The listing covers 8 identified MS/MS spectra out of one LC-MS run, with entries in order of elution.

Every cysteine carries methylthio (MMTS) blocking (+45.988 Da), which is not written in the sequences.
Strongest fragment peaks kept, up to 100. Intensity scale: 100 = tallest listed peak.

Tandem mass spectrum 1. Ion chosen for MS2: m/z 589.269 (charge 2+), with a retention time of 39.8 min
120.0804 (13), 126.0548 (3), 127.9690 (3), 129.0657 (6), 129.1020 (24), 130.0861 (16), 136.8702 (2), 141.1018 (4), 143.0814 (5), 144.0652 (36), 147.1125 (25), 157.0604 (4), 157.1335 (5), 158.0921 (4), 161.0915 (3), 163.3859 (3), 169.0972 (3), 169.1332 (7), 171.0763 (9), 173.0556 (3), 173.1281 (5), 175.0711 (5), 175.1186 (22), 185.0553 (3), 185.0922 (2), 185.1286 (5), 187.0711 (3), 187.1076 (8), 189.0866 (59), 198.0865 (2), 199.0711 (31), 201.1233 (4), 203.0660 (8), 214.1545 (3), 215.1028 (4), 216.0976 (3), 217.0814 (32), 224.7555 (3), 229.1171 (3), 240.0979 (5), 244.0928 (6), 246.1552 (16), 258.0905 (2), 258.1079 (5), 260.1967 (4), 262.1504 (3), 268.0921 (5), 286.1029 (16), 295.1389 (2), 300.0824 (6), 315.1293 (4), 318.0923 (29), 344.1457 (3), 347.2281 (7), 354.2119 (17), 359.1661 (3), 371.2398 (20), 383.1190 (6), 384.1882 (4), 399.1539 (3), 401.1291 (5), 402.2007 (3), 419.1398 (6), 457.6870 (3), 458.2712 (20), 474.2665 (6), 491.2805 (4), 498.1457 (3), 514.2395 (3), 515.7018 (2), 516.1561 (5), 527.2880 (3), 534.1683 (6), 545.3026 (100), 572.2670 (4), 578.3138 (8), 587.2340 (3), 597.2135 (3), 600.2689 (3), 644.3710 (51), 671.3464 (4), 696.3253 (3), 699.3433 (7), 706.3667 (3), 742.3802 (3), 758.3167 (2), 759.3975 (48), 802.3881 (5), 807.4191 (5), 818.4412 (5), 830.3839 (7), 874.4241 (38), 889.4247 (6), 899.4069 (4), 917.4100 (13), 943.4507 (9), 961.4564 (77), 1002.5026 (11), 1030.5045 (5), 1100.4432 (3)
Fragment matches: 175.1186 y1 +R, 371.2398 y3 +PV, 458.2712 y4 +S, 545.3026 y5 +S, 644.3710 y6 +V, 759.3975 y7 +D, 874.4241 y8 +D, 961.4564 y9 +S, 217.0814 b2 +DT, 419.1398 b4 +SD, 534.1683 b5 +D, 158.0921 y1-NH3, 354.2119 y3-NH3, 527.2880 y5-H2O, 943.4507 y9-H2O, 199.0711 b2-H2O, 286.1029 b3-H2O, 401.1291 b4-H2O, 516.1561 b5-H2O, 189.0866 a2, 157.0604 int SS-H2O, 169.0972 int VS-H2O, 175.0711 int SS, 185.0553 int SD-H2O, 185.0922 int SP, 187.1076 int VS, 203.0660 int SD, 215.1028 int DV, 300.0824 int SDD-H2O, 318.0923 int SDD
Leading candidate: DTSDDVSSPVR
ID confidence: confident
Formula: C46H76N14O22
Calculated monoisotopic mass: 1176.5259 Da

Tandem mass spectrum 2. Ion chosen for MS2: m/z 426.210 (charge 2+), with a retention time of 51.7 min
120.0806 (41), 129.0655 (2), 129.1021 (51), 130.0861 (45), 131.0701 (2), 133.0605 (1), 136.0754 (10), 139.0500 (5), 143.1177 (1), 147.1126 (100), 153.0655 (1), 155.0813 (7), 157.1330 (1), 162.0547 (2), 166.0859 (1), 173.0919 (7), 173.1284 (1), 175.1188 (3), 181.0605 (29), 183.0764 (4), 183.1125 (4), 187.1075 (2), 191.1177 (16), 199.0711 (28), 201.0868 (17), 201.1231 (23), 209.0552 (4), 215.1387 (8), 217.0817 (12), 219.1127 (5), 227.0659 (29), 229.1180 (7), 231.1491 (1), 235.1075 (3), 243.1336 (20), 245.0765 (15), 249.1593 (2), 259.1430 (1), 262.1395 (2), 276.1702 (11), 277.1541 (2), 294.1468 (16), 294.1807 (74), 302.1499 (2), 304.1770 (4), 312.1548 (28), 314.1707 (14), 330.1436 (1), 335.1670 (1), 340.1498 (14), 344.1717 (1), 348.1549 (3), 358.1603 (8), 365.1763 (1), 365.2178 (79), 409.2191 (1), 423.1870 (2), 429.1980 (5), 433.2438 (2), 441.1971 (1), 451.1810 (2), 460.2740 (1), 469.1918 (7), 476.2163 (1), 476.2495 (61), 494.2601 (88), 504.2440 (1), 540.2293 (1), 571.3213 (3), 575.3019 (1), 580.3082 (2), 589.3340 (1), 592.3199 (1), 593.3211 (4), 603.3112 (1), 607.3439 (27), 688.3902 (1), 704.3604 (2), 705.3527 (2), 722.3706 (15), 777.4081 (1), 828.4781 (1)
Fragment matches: 147.1126 y1 +K, 294.1807 y2 +F, 365.2178 y3 +A, 494.2601 y4 +E, 607.3439 y5 +I, 304.1770 y5^2, 722.3706 y6 +D, 245.0765 b2 +ED, 358.1603 b3 +I, 129.1021 y1-H2O, 130.0861 y1-NH3, 276.1702 y2-H2O, 277.1541 y2-NH3, 476.2495 y4-H2O, 589.3340 y5-H2O, 704.3604 y6-H2O, 227.0659 b2-H2O, 340.1498 b3-H2O, 469.1918 b4-H2O, 540.2293 b5-H2O, 217.0817 a2, 173.0919 int EA-CO, 183.0764 int EA-H2O, 191.1177 int AF-CO, 201.0868 int EA, 201.1231 int DI-CO, 215.1387 int IE-CO, 219.1127 int AF, 229.1180 int DI, 243.1336 int IE, 314.1707 int IEA, 330.1436 int EAF-H2O, 348.1549 int EAF, 429.1980 int DIEA, 120.0806 immonium F
Leading candidate: EDIEAFK
ID confidence: confident
Formula: C38H58N8O14
Calculated monoisotopic mass: 850.4072 Da
Species: Marchantia polymorpha

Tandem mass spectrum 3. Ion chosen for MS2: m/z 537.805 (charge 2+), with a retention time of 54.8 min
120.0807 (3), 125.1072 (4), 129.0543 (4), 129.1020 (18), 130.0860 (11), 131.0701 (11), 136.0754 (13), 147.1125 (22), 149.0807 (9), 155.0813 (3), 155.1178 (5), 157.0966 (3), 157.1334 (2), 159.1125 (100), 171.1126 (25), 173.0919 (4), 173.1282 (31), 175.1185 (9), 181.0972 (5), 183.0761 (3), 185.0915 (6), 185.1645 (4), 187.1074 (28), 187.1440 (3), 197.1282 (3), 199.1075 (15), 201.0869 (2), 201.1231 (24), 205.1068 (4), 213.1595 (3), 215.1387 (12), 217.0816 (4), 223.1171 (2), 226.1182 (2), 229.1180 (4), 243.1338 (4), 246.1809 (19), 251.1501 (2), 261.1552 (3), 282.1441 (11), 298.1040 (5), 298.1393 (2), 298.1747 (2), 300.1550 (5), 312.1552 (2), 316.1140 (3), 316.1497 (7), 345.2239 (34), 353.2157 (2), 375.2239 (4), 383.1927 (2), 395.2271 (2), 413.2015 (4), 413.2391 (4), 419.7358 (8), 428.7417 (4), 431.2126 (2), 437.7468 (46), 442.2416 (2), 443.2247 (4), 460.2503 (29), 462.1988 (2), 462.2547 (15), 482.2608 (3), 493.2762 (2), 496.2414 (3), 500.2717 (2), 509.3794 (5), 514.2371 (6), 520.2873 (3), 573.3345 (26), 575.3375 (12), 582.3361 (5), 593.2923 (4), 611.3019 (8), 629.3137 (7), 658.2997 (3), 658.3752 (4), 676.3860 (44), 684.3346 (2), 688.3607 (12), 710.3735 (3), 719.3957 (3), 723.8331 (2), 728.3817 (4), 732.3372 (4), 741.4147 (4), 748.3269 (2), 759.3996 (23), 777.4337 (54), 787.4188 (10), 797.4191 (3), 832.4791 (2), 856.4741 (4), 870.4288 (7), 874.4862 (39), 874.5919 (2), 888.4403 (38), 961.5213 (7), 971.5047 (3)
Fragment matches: 147.1125 y1 +K, 246.1809 y2 +V, 375.2239 y3 +E, 462.2547 y4 +S, 575.3375 y5 +L, 676.3860 y6 +T, 777.4337 y7 +T, 874.4862 y8 +P, 437.7468 y8^2, 961.5213 y9 +S, 201.1231 b2 +LS, 298.1747 b3 +P, 500.2717 b5 +TT, 129.1020 y1-H2O, 130.0860 y1-NH3, 658.3752 y6-H2O, 856.4741 y8-H2O, 428.7417 y8-H2O^2, 482.2608 b5-H2O, 173.1282 a2, 282.1441 int PTT-H2O, 298.1393 int SEV-H2O, 300.1550 int PTT, 316.1497 int SEV, 413.2391 int PTTL, 431.2126 int TLSE, 629.3137 int PTTLSE
Leading candidate: LSPTTLSEVK
ID confidence: confident
Formula: C47H83N11O17
Calculated monoisotopic mass: 1073.5968 Da
Species: Marchantia polymorpha

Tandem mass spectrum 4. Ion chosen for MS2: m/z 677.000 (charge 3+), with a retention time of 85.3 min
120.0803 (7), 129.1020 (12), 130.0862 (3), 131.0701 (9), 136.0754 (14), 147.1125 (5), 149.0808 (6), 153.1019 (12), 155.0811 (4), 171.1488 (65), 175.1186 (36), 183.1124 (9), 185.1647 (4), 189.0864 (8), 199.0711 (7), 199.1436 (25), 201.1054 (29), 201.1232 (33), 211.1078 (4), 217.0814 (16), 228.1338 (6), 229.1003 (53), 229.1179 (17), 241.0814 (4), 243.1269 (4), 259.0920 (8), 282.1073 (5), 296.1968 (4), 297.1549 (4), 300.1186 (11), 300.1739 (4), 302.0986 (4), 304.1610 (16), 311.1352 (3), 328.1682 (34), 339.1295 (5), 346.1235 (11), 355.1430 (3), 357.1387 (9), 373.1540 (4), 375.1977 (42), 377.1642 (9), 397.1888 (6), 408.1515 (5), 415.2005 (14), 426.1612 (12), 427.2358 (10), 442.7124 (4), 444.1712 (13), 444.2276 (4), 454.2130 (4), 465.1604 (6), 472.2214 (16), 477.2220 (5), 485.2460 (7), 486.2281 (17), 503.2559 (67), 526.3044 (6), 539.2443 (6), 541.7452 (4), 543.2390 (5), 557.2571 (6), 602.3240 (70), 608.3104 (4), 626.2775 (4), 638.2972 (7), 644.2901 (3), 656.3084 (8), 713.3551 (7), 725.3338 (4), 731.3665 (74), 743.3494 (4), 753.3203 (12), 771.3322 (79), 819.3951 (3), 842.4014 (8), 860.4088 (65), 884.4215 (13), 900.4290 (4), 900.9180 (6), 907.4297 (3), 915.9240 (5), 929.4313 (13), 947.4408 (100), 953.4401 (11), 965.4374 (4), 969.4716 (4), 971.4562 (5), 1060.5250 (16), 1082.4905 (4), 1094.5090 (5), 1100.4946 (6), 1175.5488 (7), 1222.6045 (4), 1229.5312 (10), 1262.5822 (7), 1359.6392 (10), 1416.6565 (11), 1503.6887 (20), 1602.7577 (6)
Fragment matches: 175.1186 y1 +R, 304.1610 y2 +E, 375.1977 y3 +A, 503.2559 y4 +Q, 602.3240 y5 +V, 731.3665 y6 +E, 860.4088 y7 +E, 947.4408 y8 +S, 1060.5250 y9 +L, 1175.5488 y10 +D, 1262.5822 y11 +S, 1359.6392 y12 +P, 1416.6565 y13 +G, 1503.6887 y14 +S, 1602.7577 y15 +V, 915.9240 y17^2 +PM, 199.1436 b2 +VV, 296.1968 b3 +P, 427.2358 b4 +M, 526.3044 b5 +V, 969.4716 b10, 485.2460 y4-H2O, 486.2281 y4-NH3, 243.1269 y4-H2O^2, 713.3551 y6-H2O, 842.4014 y7-H2O, 929.4313 y8-H2O, 743.3494 y14-H2O^2, 171.1488 a2, 155.0811 int GP, 183.1124 int LS-H2O, 189.0864 int SE-CO, 199.0711 int SE-H2O, 201.1054 int PM-CO, 201.1232 int LS, 217.0814 int SE, 228.1338 int VQ, 229.1003 int PM, 229.1179 int DL, 241.0814 int EE-H2O, 259.0920 int EE, 282.1073 int PSD-H2O, 300.1186 int PSD, 328.1682 int VPM, 346.1235 int SEE, 357.1387 int GPSD, 415.2005 int PMVS, 472.2214 int PMVSG
Leading candidate: VVPMVSGPSDLSEEVQAER
ID confidence: confident
Formula: C85H141N23O32S
Calculated monoisotopic mass: 2027.9834 Da
Species: Marchantia polymorpha

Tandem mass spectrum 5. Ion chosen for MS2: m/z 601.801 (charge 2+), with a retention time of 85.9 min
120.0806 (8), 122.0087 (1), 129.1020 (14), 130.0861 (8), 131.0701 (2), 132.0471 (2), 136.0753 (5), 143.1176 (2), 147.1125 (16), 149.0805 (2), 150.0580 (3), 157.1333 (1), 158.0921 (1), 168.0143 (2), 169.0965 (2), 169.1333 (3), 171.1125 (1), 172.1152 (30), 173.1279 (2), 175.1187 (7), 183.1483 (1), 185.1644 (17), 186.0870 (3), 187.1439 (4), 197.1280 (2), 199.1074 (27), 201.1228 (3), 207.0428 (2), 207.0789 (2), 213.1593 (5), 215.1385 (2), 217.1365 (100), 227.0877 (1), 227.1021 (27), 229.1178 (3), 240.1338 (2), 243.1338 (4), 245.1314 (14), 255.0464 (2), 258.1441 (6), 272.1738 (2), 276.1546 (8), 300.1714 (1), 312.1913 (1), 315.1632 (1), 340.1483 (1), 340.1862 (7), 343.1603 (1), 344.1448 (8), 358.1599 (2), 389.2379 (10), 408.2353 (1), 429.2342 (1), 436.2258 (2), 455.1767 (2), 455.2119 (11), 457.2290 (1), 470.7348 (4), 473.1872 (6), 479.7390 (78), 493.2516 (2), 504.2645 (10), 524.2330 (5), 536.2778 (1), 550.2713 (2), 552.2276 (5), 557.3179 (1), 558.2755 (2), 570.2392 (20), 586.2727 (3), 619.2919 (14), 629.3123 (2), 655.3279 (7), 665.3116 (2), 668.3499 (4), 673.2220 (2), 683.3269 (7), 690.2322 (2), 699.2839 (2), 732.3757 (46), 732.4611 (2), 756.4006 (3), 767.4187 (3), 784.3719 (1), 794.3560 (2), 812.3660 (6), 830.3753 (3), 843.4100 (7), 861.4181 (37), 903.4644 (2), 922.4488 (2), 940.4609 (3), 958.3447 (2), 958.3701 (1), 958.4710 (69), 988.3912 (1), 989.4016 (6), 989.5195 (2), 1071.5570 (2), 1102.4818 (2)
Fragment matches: 147.1125 y1 +K, 276.1546 y2 +E, 389.2379 y3 +L, 504.2645 y4 +D, 619.2919 y5 +D, 732.3757 y6 +L, 861.4181 y7 +E, 958.4710 y8 +P, 479.7390 y8^2, 1071.5570 y9 +L, 536.2778 y9^2, 245.1314 b2 +ML, 129.1020 y1-H2O, 130.0861 y1-NH3, 258.1441 y2-H2O, 843.4100 y7-H2O, 940.4609 y8-H2O, 470.7348 y8-H2O^2, 217.1365 a2, 199.1074 int PE-CO, 201.1228 int LD-CO, 215.1385 int EL-CO, 227.1021 int PE, 229.1178 int LD, 243.1338 int EL, 340.1483 int ELD-H2O, 340.1862 int LPE, 344.1448 int LDD, 358.1599 int ELD, 455.2119 int PELD, 457.2290 int LDDL, 473.1872 int ELDD, 570.2392 int PELDD, 683.3269 int PELDDL
Leading candidate: MLPELDDLEK
ID confidence: confident
Formula: C52H87N11O19S
Calculated monoisotopic mass: 1201.5900 Da
Species: Marchantia polymorpha

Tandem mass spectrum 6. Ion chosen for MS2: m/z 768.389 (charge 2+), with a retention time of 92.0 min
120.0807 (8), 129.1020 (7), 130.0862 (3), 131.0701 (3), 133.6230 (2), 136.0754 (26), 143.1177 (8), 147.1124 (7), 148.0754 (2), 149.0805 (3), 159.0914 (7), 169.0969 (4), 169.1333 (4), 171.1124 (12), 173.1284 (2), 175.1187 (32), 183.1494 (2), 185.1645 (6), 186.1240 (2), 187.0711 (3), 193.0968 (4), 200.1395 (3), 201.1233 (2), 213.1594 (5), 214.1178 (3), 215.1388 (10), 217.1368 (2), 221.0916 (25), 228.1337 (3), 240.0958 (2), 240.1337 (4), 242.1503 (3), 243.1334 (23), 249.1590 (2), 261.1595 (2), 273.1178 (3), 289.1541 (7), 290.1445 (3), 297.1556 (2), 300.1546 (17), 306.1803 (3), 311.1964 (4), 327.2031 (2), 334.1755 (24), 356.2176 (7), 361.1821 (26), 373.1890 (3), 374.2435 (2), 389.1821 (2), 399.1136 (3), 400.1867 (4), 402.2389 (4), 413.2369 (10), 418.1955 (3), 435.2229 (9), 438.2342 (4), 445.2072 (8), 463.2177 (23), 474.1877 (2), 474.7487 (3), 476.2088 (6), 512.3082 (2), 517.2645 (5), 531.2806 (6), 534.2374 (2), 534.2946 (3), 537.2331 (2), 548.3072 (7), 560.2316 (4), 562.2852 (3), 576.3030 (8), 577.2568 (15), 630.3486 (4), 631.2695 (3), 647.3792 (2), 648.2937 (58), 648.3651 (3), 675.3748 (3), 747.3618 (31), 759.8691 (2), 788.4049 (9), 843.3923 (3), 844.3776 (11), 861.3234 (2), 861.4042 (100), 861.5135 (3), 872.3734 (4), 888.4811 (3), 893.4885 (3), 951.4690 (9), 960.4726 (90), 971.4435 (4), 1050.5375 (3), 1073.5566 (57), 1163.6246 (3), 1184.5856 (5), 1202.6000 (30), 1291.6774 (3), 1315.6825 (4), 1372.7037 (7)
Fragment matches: 175.1187 y1 +R, 290.1445 y2 +D, 361.1821 y3 +A, 476.2088 y4 +D, 577.2568 y5 +T, 648.2937 y6 +A, 747.3618 y7 +V, 861.4042 y8 +N, 960.4726 y9 +V, 1073.5566 y10 +L, 1202.6000 y11 +E, 1315.6825 y12 +L, 1372.7037 y13 +G, 221.0916 b2 +YG, 334.1755 b3 +L, 463.2177 b4 +E, 576.3030 b5 +L, 675.3748 b6 +V, 888.4811 b8 +NV, 273.1178 y2-NH3, 560.2316 y5-NH3, 631.2695 y6-NH3, 843.3923 y8-H2O, 844.3776 y8-NH3, 1184.5856 y11-H2O, 445.2072 b4-H2O, 193.0968 a2, 306.1803 a3, 435.2229 a4, 548.3072 a5, 647.3792 a6, 759.8691 precursor-NH3^2, 143.1177 int GL-CO, 171.1124 int GL, 185.1645 int LV-CO, 186.1240 int VN-CO, 187.0711 int DA, 213.1594 int LV, 214.1178 int VN, 215.1388 int LE-CO, 243.1334 int LE, 300.1546 int GLE, 327.2031 int LVN, 356.2176 int LEL, 413.2369 int GLEL, 136.0754 immonium Y
Leading candidate: YGLELVNVATDADR
ID confidence: confident
Formula: C66H106N18O24
Calculated monoisotopic mass: 1534.7627 Da
Species: Marchantia polymorpha

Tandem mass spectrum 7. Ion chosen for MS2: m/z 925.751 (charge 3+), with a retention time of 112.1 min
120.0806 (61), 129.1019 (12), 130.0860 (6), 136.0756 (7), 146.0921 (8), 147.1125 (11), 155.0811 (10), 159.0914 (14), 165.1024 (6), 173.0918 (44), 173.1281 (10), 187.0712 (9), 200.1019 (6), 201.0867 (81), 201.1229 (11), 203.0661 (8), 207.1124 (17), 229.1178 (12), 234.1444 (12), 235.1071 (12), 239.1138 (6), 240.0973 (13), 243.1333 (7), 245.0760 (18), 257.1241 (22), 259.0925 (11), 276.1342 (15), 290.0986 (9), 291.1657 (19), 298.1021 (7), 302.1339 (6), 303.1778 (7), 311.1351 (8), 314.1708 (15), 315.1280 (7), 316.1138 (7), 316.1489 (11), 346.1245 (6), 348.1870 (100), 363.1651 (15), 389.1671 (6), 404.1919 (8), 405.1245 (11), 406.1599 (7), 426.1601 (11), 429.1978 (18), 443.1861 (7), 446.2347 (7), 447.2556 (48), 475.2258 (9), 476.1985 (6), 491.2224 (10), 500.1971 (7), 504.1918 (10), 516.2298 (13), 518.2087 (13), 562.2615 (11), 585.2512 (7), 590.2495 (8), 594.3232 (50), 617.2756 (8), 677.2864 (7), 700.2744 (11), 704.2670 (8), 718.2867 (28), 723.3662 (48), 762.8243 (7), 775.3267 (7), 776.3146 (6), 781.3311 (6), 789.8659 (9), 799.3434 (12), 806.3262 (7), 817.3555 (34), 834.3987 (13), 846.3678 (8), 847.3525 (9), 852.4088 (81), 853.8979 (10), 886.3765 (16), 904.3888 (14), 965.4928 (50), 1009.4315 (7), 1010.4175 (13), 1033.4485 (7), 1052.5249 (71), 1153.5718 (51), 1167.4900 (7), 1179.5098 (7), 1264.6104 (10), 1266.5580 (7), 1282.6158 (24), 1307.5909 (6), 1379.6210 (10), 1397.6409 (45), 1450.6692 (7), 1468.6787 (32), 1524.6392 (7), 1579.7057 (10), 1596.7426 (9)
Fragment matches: 147.1125 y1 +K, 234.1444 y2 +S, 291.1657 y3 +G, 348.1870 y4 +G, 447.2556 y5 +V, 594.3232 y6 +F, 723.3662 y7 +E, 852.4088 y8 +E, 965.4928 y9 +L, 1052.5249 y10 +S, 1153.5718 y11 +T, 1282.6158 y12 +E, 1397.6409 y13 +D, 1468.6787 y14 +A, 1596.7426 y15 +Q, 201.0867 b2 +AE, 314.1708 b3 +L, 429.1978 b4 +D, 516.2298 b5 +S, 718.2867 b7 +SD, 817.3555 b8 +V, 904.3888 b9 +S, 1179.5098 b11 +FQ, 129.1019 y1-H2O, 130.0860 y1-NH3, 834.3987 y8-H2O, 1264.6104 y12-H2O, 1379.6210 y13-H2O, 1450.6692 y14-H2O, 1579.7057 y15-NH3, 789.8659 y15-H2O^2, 853.8979 y16-H2O^2, 585.2512 b6-H2O, 700.2744 b7-H2O, 799.3434 b8-H2O, 886.3765 b9-H2O, 1033.4485 b10-H2O, 173.0918 a2, 173.1281 int SL-CO, 187.0712 int AD, 200.1019 int QA, 201.1229 int SL, 203.0661 int DS, 207.1124 int SF-CO, 229.1178 int LD, 235.1071 int SF, 243.1333 int EL, 245.0760 int DE, 257.1241 int QQ, 259.0925 int EE, 276.1342 int FQ, 290.0986 int DSS, 298.1021 int ADE-H2O, 302.1339 int SDV, 315.1280 int QAD, 316.1138 int ADE, 316.1489 int LDS, 346.1245 int DET, 363.1651 int SFQ, 389.1671 int SSDV, 404.1919 int FQQ, 405.1245 int DSSD, 406.1599 int EEF, 443.1861 int QQAD, 475.2258 int FQQA, 491.2224 int SFQQ, 120.0806 immonium F
Leading candidate: AELDSSDVSFQQADETSLEEFVGGSK
ID confidence: confident
Formula: C117H179N29O49
Calculated monoisotopic mass: 2774.2406 Da

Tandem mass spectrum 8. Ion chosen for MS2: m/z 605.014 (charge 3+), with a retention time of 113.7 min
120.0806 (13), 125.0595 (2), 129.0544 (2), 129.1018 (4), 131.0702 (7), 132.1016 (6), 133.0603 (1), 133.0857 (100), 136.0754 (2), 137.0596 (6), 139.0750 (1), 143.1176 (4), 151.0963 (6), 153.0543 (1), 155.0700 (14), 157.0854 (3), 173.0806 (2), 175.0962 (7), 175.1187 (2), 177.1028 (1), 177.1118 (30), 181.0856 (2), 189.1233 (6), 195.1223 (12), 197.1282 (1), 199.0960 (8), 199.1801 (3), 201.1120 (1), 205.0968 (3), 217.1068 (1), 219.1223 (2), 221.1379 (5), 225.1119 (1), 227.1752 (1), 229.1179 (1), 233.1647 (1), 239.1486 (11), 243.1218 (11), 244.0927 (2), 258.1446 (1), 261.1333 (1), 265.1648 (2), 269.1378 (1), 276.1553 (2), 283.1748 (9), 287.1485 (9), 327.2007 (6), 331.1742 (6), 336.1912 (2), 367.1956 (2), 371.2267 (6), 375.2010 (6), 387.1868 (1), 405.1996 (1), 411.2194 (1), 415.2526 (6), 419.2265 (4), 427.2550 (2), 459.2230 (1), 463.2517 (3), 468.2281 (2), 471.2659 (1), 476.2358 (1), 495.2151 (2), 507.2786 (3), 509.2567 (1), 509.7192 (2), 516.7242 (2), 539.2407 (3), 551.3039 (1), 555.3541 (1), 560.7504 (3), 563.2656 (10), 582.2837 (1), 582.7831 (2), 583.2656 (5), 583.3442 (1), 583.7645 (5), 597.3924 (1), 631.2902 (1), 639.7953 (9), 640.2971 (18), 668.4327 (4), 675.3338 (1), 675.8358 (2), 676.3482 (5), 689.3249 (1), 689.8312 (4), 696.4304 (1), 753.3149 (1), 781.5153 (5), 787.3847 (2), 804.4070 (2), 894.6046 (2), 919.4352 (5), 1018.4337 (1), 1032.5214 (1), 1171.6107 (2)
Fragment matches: 276.1553 y2 +EK, 405.1996 y3 +E, 476.2358 y4 +A, 563.2656 y5 +S, 676.3482 y6 +I, 804.4070 y7 +Q, 919.4352 y8 +D, 1032.5214 y9 +L, 597.3924 b5, 668.4327 b6 +A, 781.5153 b7 +L, 894.6046 b8 +L, 129.1018 y1-H2O, 258.1446 y2-H2O, 387.1868 y3-H2O, 787.3847 y7-NH3
Leading candidate: IKLELALLDQISAEEK
ID confidence: fairly confident
Formula: C81H141N19O27
Calculated monoisotopic mass: 1812.0244 Da
Species: Marchantia polymorpha

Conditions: organism=Marchantia polymorpha. The protease used was trypsin. Spectra were recorded on Orbitrap Exploris 480 using HCD fragmentation.